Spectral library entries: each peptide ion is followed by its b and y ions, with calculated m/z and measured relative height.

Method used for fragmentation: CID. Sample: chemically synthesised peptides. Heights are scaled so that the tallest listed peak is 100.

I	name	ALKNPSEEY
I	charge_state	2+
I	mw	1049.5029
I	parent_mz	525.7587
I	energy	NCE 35
ProductMz,Relative intensity %,assignment
182.081,21,y1
185.128,17,b2
311.124,9,y2
313.223,8,b3
370.701,3,b7++
427.266,21,b4
433.698,2,y7++
435.222,26,b8++
440.166,5,y3
490.240,8,y8++
611.351,9,b6
624.251,22,y5
738.294,39,y6
740.394,38,b7
866.389,100,y7
869.436,45,b8
979.473,1,y8

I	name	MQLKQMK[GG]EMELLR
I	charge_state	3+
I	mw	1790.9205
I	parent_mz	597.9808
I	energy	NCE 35
ProductMz,Relative intensity %,assignment
175.119,2,y1
260.106,22,b2
288.203,5,y2
373.190,9,b3
401.287,13,y3
501.285,14,b4
516.779,17,y7++
530.330,26,y4
566.286,22,b8++
582.299,13,y8++
629.344,5,b5
631.806,9,b9++
646.328,2,y9++
661.370,31,y5
696.328,4,b10++
710.376,55,y10++
752.870,7,b11++
760.384,10,b6
766.918,100,y11++
790.413,31,y6
809.412,7,b12++
830.947,15,y12++
1002.522,1,b7
1032.551,2,y7
1291.650,1,y9

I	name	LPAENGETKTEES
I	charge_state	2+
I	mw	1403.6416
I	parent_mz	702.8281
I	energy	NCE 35
ProductMz,Relative intensity %,assignment
211.144,3,b2
235.092,4,y2
282.181,2,b3
411.224,13,b4
412.188,8,y7++
440.698,2,y8++
465.183,5,y4
470.740,2,b9++
497.720,2,y9++
521.264,5,b10++
525.267,18,b5
582.288,4,b6
585.786,19,b11++
593.278,17,y5
646.286,100,y12++
650.307,78,b12++
694.325,70,y6
711.331,13,b7
812.378,7,b8
823.368,3,y7
880.389,26,y8
940.473,31,b9
994.432,30,y9
1041.521,6,b10
1123.475,15,y10
1170.564,28,b11
1194.512,22,y11
1291.565,3,y12

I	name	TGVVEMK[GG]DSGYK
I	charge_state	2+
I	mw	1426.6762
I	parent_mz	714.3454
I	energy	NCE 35
ProductMz,Relative intensity %,assignment
258.145,29,b3
310.176,7,y2
357.213,11,b4
367.198,11,y3
406.201,2,y6++
454.230,50,y4
471.721,7,y7++
486.256,11,b5
536.242,4,y8++
569.257,39,y5
585.777,88,y9++
617.296,10,b6
635.311,24,y10++
641.293,2,b11++
663.822,10,y11++
811.394,51,y6
859.434,21,b7
942.435,78,y7
974.461,28,b8
1061.493,9,b9
1071.478,100,y8
1118.515,8,b10
1170.546,45,y9
1281.578,16,b11

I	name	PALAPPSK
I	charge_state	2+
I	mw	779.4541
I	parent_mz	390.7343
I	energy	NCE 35
ProductMz,Relative intensity %,assignment
147.113,2,y1
169.097,39,b2
234.145,2,y2
282.181,23,b3
331.198,3,y3
353.218,22,b4
428.250,55,y4
450.271,2,b5
499.287,43,y5
547.324,1,b6
612.372,100,y6
634.356,5,b7
683.409,31,y7

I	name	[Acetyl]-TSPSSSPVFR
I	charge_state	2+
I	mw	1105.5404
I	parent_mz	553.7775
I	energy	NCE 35
ProductMz,Relative intensity %,assignment
175.119,2,y1
322.187,3,y2
328.150,1,b3
415.182,4,b4
421.256,6,y3
438.732,100,y8++
482.248,58,y9++
502.214,4,b5
518.309,15,y4
589.246,5,b6
605.341,13,y5
686.299,2,b7
692.373,5,y6
779.405,3,y7
785.368,2,b8
876.457,4,y8
932.436,3,b9

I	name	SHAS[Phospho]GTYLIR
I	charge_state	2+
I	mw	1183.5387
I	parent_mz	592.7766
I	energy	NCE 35
ProductMz,Relative intensity %,assignment
175.119,30,y1
225.098,100,b2
260.581,8,b5++
288.203,15,y2
296.135,34,b3
311.105,2,b6++
333.203,2,y5++
361.713,4,y6++
392.637,6,b7++
401.287,24,y3
445.213,10,y7++
449.179,5,b8++
463.134,29,b4
480.731,6,y8++
505.721,28,b9++
520.155,30,b5
549.261,47,y9++
564.350,85,y4
621.203,7,b6
665.398,9,y5
722.420,43,y6
784.266,10,b7
889.418,32,y7
897.350,9,b8
960.455,46,y8
1010.434,72,b9

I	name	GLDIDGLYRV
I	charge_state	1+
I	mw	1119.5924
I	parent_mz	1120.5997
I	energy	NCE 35
ProductMz,Relative intensity %,assignment
607.356,100,y5
722.383,2,y6
835.467,69,y7
950.494,3,y8
1003.521,9,b9

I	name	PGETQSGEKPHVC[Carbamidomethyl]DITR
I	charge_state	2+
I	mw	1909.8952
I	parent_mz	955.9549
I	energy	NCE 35
ProductMz,Relative intensity %,assignment
284.124,2,b3
385.172,2,b4
389.251,14,y3
504.278,2,y4
513.230,4,b5
600.262,2,b6
624.304,1,b12++
656.327,1,y11++
664.308,14,y5
699.843,1,y12++
761.833,3,b14++
763.377,10,y6
786.326,10,b8
814.396,15,y14++
818.375,1,b15++
868.899,3,b16++
878.918,6,y15++
900.436,7,y7
907.429,8,y16++
914.421,41,b9
997.488,100,y8
1011.474,3,b10
1125.583,21,y9
1148.533,6,b11
1247.601,11,b12
1254.626,3,y10
1311.647,12,y11
1398.679,8,y12
1522.659,15,b14
1526.738,2,y13
1627.786,1,y14
1635.743,2,b15
1736.791,4,b16

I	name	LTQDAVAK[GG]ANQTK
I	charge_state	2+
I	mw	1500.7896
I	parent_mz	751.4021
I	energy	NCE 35
ProductMz,Relative intensity %,assignment
248.160,6,y2
343.198,4,b3
376.219,4,y3
437.741,3,y7++
458.225,12,b4
471.256,1,b8++
487.275,1,y8++
490.262,34,y4
522.793,2,y9++
529.262,9,b5
561.299,64,y5
563.796,5,b10++
580.307,3,y10++
627.826,10,b11++
628.330,30,b6
644.336,14,y11++
678.349,7,b12++
694.860,76,y12++
699.367,17,b7
803.437,53,y6
874.474,100,y7
941.505,32,b8
973.543,35,y8
1012.542,19,b9
1044.580,20,y9
1126.585,7,b10
1159.607,14,y10
1254.644,10,b11
1287.665,2,y11
1355.691,5,b12

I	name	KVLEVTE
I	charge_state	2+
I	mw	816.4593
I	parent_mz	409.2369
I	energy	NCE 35
ProductMz,Relative intensity %,assignment
148.060,40,y1
228.171,6,b2
249.108,73,y2
285.186,1,b5++
335.710,14,b6++
341.255,30,b3
348.177,26,y3
470.297,33,b4
477.219,31,y4
569.366,90,b5
590.303,11,y5
670.413,100,b6
689.372,1,y6